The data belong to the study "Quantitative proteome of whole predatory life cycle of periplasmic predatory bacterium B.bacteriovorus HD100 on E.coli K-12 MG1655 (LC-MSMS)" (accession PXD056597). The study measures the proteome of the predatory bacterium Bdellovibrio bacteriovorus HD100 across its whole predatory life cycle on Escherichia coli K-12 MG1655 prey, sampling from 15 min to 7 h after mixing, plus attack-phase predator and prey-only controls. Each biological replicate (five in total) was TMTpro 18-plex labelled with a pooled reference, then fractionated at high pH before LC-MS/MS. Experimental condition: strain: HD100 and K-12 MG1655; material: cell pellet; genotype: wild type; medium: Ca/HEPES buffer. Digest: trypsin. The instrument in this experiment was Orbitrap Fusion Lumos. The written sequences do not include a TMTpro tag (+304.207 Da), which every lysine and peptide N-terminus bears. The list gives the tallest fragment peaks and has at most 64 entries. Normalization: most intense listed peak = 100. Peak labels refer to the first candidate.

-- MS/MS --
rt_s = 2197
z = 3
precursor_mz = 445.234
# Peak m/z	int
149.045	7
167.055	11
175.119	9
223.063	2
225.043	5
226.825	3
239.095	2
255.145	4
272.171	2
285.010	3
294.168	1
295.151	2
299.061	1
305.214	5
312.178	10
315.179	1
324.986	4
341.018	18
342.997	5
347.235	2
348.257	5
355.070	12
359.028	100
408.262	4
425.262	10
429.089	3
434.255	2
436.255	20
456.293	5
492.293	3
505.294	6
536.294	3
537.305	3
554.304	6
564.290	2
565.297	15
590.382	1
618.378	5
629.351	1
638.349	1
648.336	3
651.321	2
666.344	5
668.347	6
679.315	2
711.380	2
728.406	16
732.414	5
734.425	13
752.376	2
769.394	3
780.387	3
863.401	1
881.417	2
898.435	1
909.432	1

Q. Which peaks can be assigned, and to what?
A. 175.119 y1+ | 312.178 y2+ | 425.262 y3+ | 554.304 y4+ | 668.347 y5+ | 769.394 y6+ | 898.435 y7+ | 436.255 b1+ | 565.297 b2+ | 666.344 b3+ | 780.387 b4+ | 909.432 b5+ | 294.168 y2-H2O+ | 295.151 y2-NH3+ | 536.294 y4-H2O+ | 651.321 y5-NH3+ | 881.417 y7-NH3+ | 648.336 b3-H2O+ | 408.262 a1+ | 537.305 a2+ | 638.349 a3+ | 305.214 intact tag

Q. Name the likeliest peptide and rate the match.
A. {"METNELHR": "very strong, 99%"}

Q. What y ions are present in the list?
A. y1, y2, y3, y4, y5, y6 and y7.

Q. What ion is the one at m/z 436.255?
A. m/z 436.255 is labelled b1+, which refers to the first residue (M), charge 1+.

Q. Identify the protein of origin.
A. Putative lactoylglutathione lyase (Bd0456, Q6MQL0), residues 1 to 8.

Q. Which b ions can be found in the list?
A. b1, b2, b3, b4 and b5.